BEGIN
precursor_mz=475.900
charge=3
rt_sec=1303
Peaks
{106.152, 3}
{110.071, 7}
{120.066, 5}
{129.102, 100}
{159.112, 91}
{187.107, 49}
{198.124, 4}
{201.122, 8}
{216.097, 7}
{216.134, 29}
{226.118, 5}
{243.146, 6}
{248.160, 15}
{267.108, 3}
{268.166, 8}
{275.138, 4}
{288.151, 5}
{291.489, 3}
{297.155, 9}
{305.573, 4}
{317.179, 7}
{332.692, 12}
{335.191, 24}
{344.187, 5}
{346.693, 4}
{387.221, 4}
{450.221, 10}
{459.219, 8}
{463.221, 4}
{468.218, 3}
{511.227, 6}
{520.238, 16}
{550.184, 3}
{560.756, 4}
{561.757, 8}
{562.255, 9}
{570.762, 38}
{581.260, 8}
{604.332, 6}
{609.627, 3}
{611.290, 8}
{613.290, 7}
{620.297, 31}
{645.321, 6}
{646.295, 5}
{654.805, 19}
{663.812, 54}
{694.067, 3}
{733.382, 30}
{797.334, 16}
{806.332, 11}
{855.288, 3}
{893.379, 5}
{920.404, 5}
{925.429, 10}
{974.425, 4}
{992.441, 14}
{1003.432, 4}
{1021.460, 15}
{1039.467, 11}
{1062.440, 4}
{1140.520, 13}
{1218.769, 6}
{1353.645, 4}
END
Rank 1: VSVTNKDTMDSKT (prob. 99%)
PTMs: none; Elemental formula: C57H100N16O24S; Theoretical neutral mass: 1424.6817 Da; Intensity explained: 65%; Cleavages seen: 11 of 12; Taxon: Homo sapiens
Matched peaks: y1 (120.066); y2 (248.160); y3 (335.191); y4 (450.221); y5 (581.260); y7 (797.334); y8 (925.429); y8++ (463.221); y9 (1039.467); y9++ (520.238); y10 (1140.520); y10++ (570.762); y11++ (620.297); y12++ (663.812); b2 (187.107); b4 (387.221); y3-H2O (317.179); y9-H2O (1021.460); y9-H2O++ (511.227); y10-H2O++ (561.757); y10-NH3++ (562.255); y11-H2O++ (611.290); y12-H2O++ (654.805); b3-H2O (268.166); a2 (159.112); SK-H2O internal (198.124); VT internal (201.122); TN internal (216.097); SK internal (216.134); NK internal (243.146); TNKD internal (459.219)

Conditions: Sample organism: Homo sapiens. Fragmentation: HCD.